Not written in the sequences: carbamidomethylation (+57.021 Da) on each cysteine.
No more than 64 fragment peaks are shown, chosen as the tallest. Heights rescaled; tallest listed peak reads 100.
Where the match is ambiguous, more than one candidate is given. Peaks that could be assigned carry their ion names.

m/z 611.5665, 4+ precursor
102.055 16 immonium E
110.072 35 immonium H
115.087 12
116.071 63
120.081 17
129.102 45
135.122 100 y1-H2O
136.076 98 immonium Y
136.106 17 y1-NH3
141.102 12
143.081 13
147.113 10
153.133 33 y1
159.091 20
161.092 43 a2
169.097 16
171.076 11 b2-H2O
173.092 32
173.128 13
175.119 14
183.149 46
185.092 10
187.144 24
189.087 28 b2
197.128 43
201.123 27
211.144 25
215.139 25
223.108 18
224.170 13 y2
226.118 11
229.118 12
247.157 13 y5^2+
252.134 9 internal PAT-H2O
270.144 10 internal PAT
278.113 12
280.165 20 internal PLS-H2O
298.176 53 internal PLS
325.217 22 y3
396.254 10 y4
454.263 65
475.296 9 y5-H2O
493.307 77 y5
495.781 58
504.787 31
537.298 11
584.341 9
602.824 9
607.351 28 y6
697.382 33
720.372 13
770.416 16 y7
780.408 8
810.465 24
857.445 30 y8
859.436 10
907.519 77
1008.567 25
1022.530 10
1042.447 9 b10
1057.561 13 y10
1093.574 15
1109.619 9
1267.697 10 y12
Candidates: {"TSEANHDSSLK(+6)PLSISYNPATAK(+6)": 0.99}
Formula: C92[13C]12H167N29O38
Mass error: -2.5 ppm
Matched intensity: 44%
Backbone bonds with an ion: 12 of 22
Protein: Carbonic anhydrase 1 (Ca1, P13634)
Residues: 36-58
Protein's organism: Mus musculus

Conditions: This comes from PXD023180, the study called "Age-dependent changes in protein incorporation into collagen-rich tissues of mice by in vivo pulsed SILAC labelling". Sample: Mus musculus. Recorded for this sample: treatment: pulsed SILAC heavy lysine diet. The protease here was trypsin. Frag. method: HCD.